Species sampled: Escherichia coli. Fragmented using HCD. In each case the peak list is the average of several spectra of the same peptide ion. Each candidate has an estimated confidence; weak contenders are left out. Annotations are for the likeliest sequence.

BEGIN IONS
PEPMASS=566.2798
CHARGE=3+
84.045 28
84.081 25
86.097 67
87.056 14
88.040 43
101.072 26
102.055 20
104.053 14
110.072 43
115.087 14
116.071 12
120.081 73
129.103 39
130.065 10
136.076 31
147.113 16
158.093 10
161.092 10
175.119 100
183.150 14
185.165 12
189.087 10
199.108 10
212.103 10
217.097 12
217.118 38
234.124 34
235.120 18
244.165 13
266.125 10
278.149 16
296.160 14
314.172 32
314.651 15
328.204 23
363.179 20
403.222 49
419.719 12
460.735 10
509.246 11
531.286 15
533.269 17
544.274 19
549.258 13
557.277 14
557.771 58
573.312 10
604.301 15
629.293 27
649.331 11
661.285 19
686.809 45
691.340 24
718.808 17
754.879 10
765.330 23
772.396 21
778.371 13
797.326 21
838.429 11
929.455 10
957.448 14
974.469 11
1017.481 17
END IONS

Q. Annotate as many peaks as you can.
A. 175.119: y1 +R; 533.269: y4 +ETQ; 604.301: y5 +A; 691.340: y6 +S; 778.371: y7 +S; 754.879: y13++; 189.087: b2 +TS; 772.396: b7; 158.093: y1-NH3; 161.092: a2; 84.045: imm. E-H2O; 86.097: imm. L/I; 101.072: imm. Q; 102.055: imm. E; 120.081: imm. F

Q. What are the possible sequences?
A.
1) TSERLGQFSSAETQR (confidence 0.99)

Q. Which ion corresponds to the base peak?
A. The annotation at m/z 175.119 is y1, which stands for the last residue (R), charge 1+.

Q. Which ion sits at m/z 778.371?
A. m/z 778.371 is assigned as y7, that is, the last 7 residues (SSAETQR), charge 1+.